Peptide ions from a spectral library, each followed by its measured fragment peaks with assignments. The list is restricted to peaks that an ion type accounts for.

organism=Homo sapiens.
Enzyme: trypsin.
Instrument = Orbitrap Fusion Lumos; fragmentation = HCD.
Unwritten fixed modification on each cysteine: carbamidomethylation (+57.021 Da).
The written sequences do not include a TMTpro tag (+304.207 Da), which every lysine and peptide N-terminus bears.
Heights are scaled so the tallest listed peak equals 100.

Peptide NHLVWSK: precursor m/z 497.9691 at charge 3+
110.071 [29] "imm(H)"
159.092 [12] "imm(W)"
270.149 [2] "b2-NH3++"
278.662 [94] "b2++"
305.214 [6] "cleaved tag"
326.691 [2] "b3-NH3++"
335.204 [32] "b3++"
354.206 [4] "y3-NH3++"
384.738 [6] "b4++"
391.263 [3] "a1"
419.258 [45] "b1"
451.320 [23] "y1"
528.322 [17] "a2"
538.352 [47] "y2"
539.290 [5] "b2-NH3"
556.317 [100] "b2"
641.406 [3] "a3"
669.400 [11] "b3"
724.431 [49] "y3"
768.469 [5] "b4"
823.499 [18] "y4"
Probability: 99%

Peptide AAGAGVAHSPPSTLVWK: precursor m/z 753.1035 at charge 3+
110.071 [24] "imm(H)"
376.251 [6] "b1"
447.288 [5] "b2"
451.320 [25] "y1"
470.271 [22] "b8++"
496.276 [8] "internal-PPSTL"
504.781 [9] "b9-H2O++"
513.786 [25] "b9++"
562.313 [12] "b10++"
575.348 [7] "b4"
595.345 [11] "internal-PPSTLV"
616.372 [100] "y8++"
632.369 [24] "b5"
637.400 [54] "y2"
695.874 [5] "b13-H2O++"
703.443 [9] "a6"
731.437 [40] "b6"
736.468 [26] "y3"
747.100 [16] "prec-H2O+++"
802.474 [66] "b7"
810.956 [6] "b15++"
849.552 [11] "y4"
911.539 [10] "a8"
939.533 [25] "b8"
950.599 [6] "y5"
998.570 [13] "a9"
1008.554 [8] "b9-H2O"
1026.565 [30] "b9"
1037.632 [9] "y6"
1134.684 [27] "y7"
1231.738 [46] "y8"
1318.768 [11] "y9"
Probability: 99%